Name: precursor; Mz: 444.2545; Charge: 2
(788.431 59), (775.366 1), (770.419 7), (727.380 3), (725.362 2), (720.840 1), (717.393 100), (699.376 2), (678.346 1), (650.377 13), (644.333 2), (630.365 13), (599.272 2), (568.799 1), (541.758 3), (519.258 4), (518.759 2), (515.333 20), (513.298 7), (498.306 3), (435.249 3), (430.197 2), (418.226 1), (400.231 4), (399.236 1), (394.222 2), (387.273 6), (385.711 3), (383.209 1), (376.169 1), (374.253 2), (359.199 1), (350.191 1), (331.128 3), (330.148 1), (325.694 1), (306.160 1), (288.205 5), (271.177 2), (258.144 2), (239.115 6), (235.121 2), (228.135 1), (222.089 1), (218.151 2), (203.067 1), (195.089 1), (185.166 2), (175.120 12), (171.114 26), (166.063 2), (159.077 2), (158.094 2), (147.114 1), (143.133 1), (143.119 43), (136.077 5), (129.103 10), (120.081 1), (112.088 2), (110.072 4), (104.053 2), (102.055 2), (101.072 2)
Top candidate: VASDQVLR, probability 0.99
Molecular formula: C37H66N12O13; Theoretical neutral mass: 886.4872 Da; Share of listed intensity explained: 76%; Bond coverage: 7 of 7; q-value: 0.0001; Precursor neutral mass: 886.494 Da; Order not fixed by the main ion series: none
Fragment annotation: 175.120 y1; 288.205 y2; 387.273 y3; 515.333 y4; 630.365 y5; 717.393 y6; 359.199 y6(2+); 788.431 y7; 171.114 b2; 258.144 b3; 158.094 y1-17; 271.177 y2-17; 498.306 y4-17; 699.376 y6-18; 350.191 y6-18(2+); 770.419 y7-18; 385.711 y7-18(2+); 143.119 a2; 435.249 precursor-18(2+); 159.077 int. AS; 203.067 int. SD; 228.135 int. QV; 331.128 int. SDQ; 430.197 int. SDQV; 101.072 imm(Q); 112.088 imm(R-17)

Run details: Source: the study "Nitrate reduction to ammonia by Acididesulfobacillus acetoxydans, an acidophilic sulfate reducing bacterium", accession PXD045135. The sample was obtained from Acididesulfobacillus acetoxydans. Recorded for this sample: strain: DSM 29876; material: cells; medium: anoxic basal medium with glycerol and yeast extract; time: mid-exponential phase; treatment: sulfate as electron acceptor (20 mM sulfate). Enzyme used for proteolysis: trypsin. Instrument used: Orbitrap Exploris 480. Fragmentation used: HCD.